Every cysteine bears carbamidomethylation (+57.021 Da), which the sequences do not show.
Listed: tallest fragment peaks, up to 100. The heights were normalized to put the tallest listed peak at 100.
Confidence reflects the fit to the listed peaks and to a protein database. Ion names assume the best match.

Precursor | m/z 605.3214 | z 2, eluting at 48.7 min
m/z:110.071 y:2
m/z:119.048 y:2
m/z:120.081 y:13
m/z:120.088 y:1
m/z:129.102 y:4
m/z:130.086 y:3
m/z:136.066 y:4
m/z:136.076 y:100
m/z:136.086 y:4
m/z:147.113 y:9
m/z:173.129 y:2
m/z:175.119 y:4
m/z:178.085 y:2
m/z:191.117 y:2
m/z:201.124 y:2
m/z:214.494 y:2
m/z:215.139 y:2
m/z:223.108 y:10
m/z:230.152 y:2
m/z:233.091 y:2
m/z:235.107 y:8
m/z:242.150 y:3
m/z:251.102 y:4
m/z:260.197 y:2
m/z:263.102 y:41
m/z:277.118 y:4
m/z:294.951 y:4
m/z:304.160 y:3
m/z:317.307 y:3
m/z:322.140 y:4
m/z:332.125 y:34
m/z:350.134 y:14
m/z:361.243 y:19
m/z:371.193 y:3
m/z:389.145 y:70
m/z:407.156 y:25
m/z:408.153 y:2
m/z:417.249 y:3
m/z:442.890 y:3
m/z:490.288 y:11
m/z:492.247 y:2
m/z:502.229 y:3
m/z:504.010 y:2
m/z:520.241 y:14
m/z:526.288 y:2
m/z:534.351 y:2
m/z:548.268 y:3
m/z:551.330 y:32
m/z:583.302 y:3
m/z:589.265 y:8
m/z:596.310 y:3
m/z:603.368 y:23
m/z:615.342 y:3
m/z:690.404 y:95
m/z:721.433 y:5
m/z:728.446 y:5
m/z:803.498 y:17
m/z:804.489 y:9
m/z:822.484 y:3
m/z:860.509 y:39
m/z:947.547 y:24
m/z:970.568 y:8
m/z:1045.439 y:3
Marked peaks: 136.076 immonium Y, 690.404 y6, 389.145 b4-H2O, 263.102 b2, 860.509 y8, 332.125 b3-H2O, 407.156 b4, 947.547 y9, 603.368 y5, 361.243 y3, 350.134 b3, 520.241 b5, 490.288 y4, 223.108 int YS-CO, 147.113 y1, 235.107 a2, 589.265 b6-H2O, 322.140 a3, 129.102 y1-H2O, 251.102 int YS, 596.310 prec-H2O 2+, 130.086 y1-NH3, 502.229 b5-H2O, 215.139 int TL, 492.247 a5, 201.124 int IS, 173.129 int IS-CO, 260.197 y2, 233.091 int YS-H2O
Match: [Acetyl]-GYSGISLETLK 0.99
PTMs: acetylation on the N-terminus
Precursor mass error: -0.5 ppm
Cleavages seen: 9 of 10
Protein's organism: Homo sapiens

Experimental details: The biological material was derived from Homo sapiens. Proteins were subjected to digestion with trypsin. For these spectra the fragmentation method was HCD.